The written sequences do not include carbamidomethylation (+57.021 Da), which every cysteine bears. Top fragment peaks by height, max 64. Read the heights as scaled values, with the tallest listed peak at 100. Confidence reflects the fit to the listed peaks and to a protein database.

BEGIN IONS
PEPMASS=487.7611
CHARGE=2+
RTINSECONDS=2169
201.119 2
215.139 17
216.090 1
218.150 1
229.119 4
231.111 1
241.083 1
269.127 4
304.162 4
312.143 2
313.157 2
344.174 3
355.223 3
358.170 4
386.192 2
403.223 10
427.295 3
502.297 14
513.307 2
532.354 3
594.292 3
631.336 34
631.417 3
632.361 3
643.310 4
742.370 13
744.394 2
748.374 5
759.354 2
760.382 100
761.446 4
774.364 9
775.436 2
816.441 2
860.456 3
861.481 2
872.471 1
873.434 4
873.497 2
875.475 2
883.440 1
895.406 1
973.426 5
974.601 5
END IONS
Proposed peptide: TLEEVVER
Assignment confidence: 99%
Not ruled out: none
Mods: none
Molecular formula: C41H71N11O16
Monoisotopic mass: 973.5080 Da
Explained intensity: 66%
Bond coverage: 5 of 7
Observed mass: 973.508 Da
Residues the ladder does not order: T1-L2, E7-R8
Identified fragments: 304.162 = y2 +ER | 403.223 = y3 +V | 502.297 = y4 +V | 631.336 = y5 +E | 760.382 = y6 +E | 215.139 = b2 +TL | 742.370 = y6-H2O | 229.119 = int. EV

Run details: Sample origin: Oncorhynchus mykiss. Sample details: material: posterior intestinal mucosa; treatment: Yersinia ruckeri biotype 2 (A7959-11) bath exposure; time: 3 days post exposure; extract: FASP tryptic digest. Protease for the digest: trypsin. Instrument | TripleTOF 5600.